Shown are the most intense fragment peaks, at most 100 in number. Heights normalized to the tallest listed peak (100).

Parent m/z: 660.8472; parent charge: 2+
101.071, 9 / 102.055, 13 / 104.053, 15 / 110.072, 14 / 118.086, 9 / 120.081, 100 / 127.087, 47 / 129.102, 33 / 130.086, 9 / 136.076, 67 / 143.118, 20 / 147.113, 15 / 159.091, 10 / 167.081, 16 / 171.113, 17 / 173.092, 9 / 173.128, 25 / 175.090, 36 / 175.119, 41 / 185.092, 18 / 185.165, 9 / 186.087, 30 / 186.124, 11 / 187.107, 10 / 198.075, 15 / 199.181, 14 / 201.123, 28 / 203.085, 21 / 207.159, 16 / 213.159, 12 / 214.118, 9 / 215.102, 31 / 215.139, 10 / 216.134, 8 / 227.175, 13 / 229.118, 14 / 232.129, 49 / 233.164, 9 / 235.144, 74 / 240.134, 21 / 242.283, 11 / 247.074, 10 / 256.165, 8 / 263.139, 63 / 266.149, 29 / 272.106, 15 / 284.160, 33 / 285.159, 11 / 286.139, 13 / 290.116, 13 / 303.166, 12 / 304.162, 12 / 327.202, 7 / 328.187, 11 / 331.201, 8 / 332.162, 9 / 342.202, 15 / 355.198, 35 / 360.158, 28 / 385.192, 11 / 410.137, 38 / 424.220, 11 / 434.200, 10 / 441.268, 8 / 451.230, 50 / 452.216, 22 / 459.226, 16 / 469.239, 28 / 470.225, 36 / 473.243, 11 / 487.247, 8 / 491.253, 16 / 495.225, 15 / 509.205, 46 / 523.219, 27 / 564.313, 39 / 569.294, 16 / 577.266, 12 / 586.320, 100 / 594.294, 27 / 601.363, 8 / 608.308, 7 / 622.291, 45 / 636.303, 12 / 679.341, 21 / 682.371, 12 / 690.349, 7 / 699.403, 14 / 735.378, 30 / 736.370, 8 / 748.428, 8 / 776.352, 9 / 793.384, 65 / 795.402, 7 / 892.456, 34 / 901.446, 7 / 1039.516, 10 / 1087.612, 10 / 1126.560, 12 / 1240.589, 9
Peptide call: VYMDIIPSVANV
ID confidence: high
Not ruled out: nothing close
PTMs: none | Cleavages seen: 7 of 11 | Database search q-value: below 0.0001 | Protein: N-acyl-aliphatic-L-amino acid amidohydrolase (A0A7M7R4K2) | Order taken from the database: V1-Y2, M3-D4, P7-V9
Explained peaks:
m/z 104.053: imm(M)
m/z 118.086: y(1)
m/z 136.076: imm(Y)
m/z 214.118: y(2)-H2O
m/z 215.102: y(2)-NH3
m/z 232.129: y(2)
m/z 235.144: a(2)
m/z 263.139: b(2)
m/z 266.149: PSV-H2O internal
m/z 284.160: PSV internal
m/z 286.139: y(3)-NH3
m/z 303.166: y(3)
m/z 342.202: DII internal
m/z 355.198: PSVA internal
m/z 360.158: MDI internal
m/z 410.137: YMD internal
m/z 469.239: PSVAN internal
m/z 473.243: MDII internal
m/z 509.205: b(4)
m/z 523.219: YMDI internal
m/z 569.294: y(6)-NH3
m/z 586.320: y(6)
m/z 594.294: a(5)
m/z 622.291: b(5)
m/z 682.371: y(7)-NH3
m/z 699.403: y(7)
m/z 735.378: b(6)
m/z 901.446: b(8)-H2O

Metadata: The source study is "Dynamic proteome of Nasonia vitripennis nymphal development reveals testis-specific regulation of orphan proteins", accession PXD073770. The material is from Nasonia vitripennis. Protease used: trypsin. Recorded on Q Exactive HF.